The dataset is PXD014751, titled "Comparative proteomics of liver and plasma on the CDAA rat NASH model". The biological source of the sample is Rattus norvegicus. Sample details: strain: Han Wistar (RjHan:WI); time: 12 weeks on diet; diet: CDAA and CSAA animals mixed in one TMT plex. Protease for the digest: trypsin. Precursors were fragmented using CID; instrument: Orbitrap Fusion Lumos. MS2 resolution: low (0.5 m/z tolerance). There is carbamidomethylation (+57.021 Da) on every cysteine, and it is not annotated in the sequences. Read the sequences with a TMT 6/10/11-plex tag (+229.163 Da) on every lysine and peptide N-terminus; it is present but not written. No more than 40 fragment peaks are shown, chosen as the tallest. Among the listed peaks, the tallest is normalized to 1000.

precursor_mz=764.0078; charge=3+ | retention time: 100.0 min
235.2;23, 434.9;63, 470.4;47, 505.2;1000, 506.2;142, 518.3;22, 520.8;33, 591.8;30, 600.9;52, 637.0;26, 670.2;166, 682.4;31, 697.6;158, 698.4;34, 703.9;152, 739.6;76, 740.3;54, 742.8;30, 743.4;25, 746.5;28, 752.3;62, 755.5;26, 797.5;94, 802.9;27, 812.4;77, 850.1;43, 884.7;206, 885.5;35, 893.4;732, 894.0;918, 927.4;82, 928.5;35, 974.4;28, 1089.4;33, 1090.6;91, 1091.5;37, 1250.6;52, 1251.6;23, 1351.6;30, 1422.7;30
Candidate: CDPHEATCYDDGKTY
Chance of being right: 99%
Close rivals: none close
Modified residues: only the fixed ones
Molecular formula: C91[13C]8H146N22[15N]2O34S2
Source protein: Fibronectin (Fn1, P04937)
Position in protein: 2378-2392
Taxon: Rattus norvegicus
Precursor neutral mass: 2289.002 Da
Ions assigned: {"505.2": "b2", "893.4": "y13^2", "884.7": "y13-H2O^2", "670.2": "b13^3", "697.6": "y4", "703.9": "b14^3", "506.2": "b2 iso1", "797.5": "b11^2", "1090.6": "y7", "927.4": "y6", "812.4": "y5", "739.6": "b4", "434.9": "b5^2", "600.9": "b8^2", "1250.6": "y8", "470.4": "b6^2", "1091.5": "y7 iso1", "928.5": "y6 iso1", "698.4": "y4 iso1", "520.8": "b7^2", "682.4": "b9^2", "591.8": "b8-H2O^2", "1351.6": "y9", "1422.7": "y10", "1251.6": "y8 iso1"}